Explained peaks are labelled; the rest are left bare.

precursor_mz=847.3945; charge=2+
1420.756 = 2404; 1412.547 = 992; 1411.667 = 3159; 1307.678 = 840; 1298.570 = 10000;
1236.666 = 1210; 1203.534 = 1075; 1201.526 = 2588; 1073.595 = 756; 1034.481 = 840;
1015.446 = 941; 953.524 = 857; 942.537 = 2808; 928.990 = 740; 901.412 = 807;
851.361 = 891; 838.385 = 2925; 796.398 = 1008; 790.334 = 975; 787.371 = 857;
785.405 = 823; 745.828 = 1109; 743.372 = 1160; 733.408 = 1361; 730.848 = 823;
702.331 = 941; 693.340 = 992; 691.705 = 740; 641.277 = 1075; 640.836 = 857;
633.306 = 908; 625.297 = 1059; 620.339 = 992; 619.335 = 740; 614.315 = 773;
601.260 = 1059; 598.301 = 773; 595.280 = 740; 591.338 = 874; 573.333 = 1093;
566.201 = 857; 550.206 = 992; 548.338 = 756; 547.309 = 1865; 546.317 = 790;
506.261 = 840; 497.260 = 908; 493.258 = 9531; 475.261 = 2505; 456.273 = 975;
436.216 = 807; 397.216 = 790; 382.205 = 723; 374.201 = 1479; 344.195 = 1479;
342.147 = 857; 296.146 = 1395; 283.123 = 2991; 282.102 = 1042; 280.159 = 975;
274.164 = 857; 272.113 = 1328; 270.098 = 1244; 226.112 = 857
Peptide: unassigned

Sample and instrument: Protein cleavage by trypsin.